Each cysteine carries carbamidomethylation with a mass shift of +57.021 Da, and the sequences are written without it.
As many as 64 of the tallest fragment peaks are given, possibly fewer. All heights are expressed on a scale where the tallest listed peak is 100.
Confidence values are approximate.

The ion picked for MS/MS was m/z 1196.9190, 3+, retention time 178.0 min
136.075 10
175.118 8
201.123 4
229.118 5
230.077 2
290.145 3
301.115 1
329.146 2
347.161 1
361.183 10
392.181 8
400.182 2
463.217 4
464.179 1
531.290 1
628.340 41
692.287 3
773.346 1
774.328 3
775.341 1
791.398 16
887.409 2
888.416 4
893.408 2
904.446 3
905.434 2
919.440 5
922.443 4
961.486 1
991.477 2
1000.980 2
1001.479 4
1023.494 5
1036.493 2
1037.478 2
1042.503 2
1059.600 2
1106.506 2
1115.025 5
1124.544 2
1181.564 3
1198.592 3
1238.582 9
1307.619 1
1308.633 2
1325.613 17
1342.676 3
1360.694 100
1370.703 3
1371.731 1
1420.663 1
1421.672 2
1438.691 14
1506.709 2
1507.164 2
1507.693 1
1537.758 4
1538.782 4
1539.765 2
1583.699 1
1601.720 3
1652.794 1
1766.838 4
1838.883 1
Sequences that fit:
1. SIMKCDIDIRKDLYANN(+0.98)VLSGGTTMYPGIADR (prob. 80%)
2. SIMKCDIDIRKDLYAN(+0.98)NVLSGGTTMYPGIADR (prob. 15%)
The doubt is over which residue is modified.
Annotation for the leading candidate:
136.075 10 Y immonium
175.118 8 y1
201.123 4 b2
229.118 5 DI internal
230.077 2 NN(+0.98) internal
290.145 3 y2
301.115 1 ANN(+0.98) internal
329.146 2 NN(+0.98)V internal
347.161 1 ?
361.183 10 y3
392.181 8 DLY internal
400.182 2 ANN(+0.98)V internal
463.217 4 DLYA internal
464.179 1 YANN(+0.98) internal
531.290 1 y5
628.340 41 y6
692.287 3 ?
773.346 1 ?
774.328 3 ?
775.341 1 ?
791.398 16 y7
887.409 2 ?
888.416 4 ?
893.408 2 ?
904.446 3 ?
905.434 2 ?
919.440 5 y18²⁺
922.443 4 y8
961.486 1 ?
991.477 2 ?
1000.980 2 y19²⁺
1001.479 4 y19²⁺ iso1
1023.494 5 y9
1036.493 2 ?
1037.478 2 ?
1042.503 2 ?
1059.600 2 ?
1106.506 2 y21-NH3²⁺
1115.025 5 y21²⁺
1124.544 2 y10
1181.564 3 y11
1198.592 3 ?
1238.582 9 y12
1307.619 1 ?
1308.633 2 ?
1325.613 17 y13
1342.676 3 ?
1360.694 100 b11
1370.703 3 ?
1371.731 1 ?
1420.663 1 ?
1421.672 2 y14-NH3
1438.691 14 y14
1506.709 2 ?
1507.164 2 ?
1507.693 1 ?
1537.758 4 y15
1538.782 4 ?
1539.765 2 ?
1583.699 1 ?
1601.720 3 ?
1652.794 1 y16
1766.838 4 y17
1838.883 1 ?

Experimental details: The material is from Homo sapiens. Sample conditions: material: FFPE prostate tissue; method: super-SILAC spike-in, SAX fractionation, Q Exactive. The method of fragmentation was HCD.